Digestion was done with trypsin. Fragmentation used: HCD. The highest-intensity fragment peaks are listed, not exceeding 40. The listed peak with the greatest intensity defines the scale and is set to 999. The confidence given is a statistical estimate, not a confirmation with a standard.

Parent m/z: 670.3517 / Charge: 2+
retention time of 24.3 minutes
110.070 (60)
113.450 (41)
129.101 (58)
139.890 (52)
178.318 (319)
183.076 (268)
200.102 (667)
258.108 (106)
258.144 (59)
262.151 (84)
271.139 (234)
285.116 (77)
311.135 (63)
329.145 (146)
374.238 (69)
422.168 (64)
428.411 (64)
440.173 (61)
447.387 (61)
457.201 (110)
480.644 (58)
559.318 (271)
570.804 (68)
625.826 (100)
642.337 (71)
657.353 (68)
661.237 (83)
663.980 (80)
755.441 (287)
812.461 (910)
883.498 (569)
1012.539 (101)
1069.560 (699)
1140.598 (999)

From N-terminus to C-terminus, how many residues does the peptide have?
Residue count: 14.

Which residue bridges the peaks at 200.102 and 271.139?
The residue mass of alanine (A) is 71.037, which matches the gap of 71.037.

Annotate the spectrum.
129.101 is y1-H2O+, 183.076 is b2-NH3+, 200.102 is b2+, 258.108 is internal AGE, 258.144 is y2-NH3+, 271.139 is b3+, 311.135 is b4-NH3+, 329.145 is internal AGEA, 374.238 is y3+, 440.173 is b5-NH3+, 457.201 is b5+, 559.318 is y5+, 570.804 is y12++, 625.826 is y13-H2O++, 755.441 is y7+, 812.461 is y8+, 883.498 is y9+, 1012.539 is y10+, 1069.560 is y11+, 1140.598 is y12+

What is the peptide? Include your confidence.
AQAGEAGPVGQVQK, 0.99

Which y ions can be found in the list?
y3, y5, y7, y8, y9, y10, y11 and y12.

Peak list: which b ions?
b2, b3 and b5.

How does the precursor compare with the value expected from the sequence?
The m/z calculates to 670.3519, so the error is -0.2 ppm.

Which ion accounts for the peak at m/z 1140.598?
m/z 1140.598 is labelled y12+, which refers to the last 12 residues (AGEAGPVGQVQK), charge 1+.